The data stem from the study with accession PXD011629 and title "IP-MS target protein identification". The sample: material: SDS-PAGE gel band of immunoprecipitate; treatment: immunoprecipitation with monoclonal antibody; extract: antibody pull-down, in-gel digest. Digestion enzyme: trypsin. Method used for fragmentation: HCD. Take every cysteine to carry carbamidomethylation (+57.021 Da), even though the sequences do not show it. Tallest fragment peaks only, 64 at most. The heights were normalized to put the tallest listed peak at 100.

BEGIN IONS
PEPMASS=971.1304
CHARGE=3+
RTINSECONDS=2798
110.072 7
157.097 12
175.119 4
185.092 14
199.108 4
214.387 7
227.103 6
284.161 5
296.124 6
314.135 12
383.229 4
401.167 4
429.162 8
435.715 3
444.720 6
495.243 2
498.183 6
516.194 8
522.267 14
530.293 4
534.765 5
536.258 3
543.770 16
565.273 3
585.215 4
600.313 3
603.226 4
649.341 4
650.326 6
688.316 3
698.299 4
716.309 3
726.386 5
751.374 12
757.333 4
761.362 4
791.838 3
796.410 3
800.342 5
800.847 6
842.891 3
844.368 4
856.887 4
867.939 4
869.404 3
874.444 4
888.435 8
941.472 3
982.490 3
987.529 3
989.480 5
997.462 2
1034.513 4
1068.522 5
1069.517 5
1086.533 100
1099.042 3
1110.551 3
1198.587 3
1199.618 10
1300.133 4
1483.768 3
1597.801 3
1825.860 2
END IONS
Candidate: SPESDSIQWFHNGNLIPTHTQPSYR (prob. 99%)
Mods: none; Elemental formula: C129H187N37O41; Monoisotopic mass: 2910.3685 Da; Precursor error: +0.3 ppm; Share of listed intensity explained: 83%; Residues whose order the peaks leave open: S1-P2, G13-N14, P22-Y24
Annotation:
immonium H	110.072
a2	157.097
y1	175.119
b2	185.092
internal PT	199.108
internal PE	227.103
b3-H2O	296.124
b3	314.135
b4	401.167
internal PESD	429.162
y7-H2O^2	435.715
y7^2	444.720
y8^2	495.243
b5-H2O	498.183
b5	516.194
y4	522.267
y9-H2O^2	534.765
y9^2	543.770
internal PTHTQ	565.273
b6-H2O	585.215
y10^2	600.313
b6	603.226
y5	650.326
a7	688.316
b7-H2O	698.299
b7	716.309
y6	751.374
b14-NH3^2	791.838
b14^2	800.342
b14^2 isotope	800.847
b8	844.368
b15^2	856.887
y15^2	867.939
y7	888.435
y16^2	941.472
y8	989.480
y17^2	1034.513
y9-H2O	1068.522
y9-H2O isotope	1069.517
y9	1086.533
y10	1199.618
y13	1483.768
y14	1597.801
b16	1825.860